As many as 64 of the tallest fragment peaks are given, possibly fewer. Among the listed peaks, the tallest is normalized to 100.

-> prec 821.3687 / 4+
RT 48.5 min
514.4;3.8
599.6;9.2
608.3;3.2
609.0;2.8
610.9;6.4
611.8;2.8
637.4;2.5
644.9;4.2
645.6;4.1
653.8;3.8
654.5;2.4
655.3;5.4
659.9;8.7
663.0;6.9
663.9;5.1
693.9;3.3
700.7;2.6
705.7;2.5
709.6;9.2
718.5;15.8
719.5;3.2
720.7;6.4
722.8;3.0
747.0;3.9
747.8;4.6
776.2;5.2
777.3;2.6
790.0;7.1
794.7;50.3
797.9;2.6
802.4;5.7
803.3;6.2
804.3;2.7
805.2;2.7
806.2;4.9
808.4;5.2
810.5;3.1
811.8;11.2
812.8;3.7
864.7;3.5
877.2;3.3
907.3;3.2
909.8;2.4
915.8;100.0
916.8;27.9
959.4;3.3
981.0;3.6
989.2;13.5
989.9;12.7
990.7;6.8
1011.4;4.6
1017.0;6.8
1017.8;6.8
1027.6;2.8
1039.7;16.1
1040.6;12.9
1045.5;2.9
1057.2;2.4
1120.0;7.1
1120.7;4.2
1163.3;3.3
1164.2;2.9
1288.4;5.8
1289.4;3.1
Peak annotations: 915.8 = y(15)++, 989.2 = y(16)++, 659.9 = y(16)+++, 1039.7 = y(17)++, 655.3 = b(6), 1045.5 = b(10), 1288.4 = b(12)-H2O, 1289.4 = b(12)-H2O 13C
Best match: SM[Oxidation]SSM[Oxidation]VSDTSC[Carbamidomethyl]TFPSSDGIFWKHWIQTK
Probability: 90%
Next best: none close
Formula: C143H212N36O47S3
Monoisotopic mass: 3281.4468 Da
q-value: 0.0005

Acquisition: Protease for the digest: trypsin. Fragmentation was carried out by CID, with LTQ Orbitrap as the instrument. Fragment masses are of low resolution, good to about 0.5 m/z.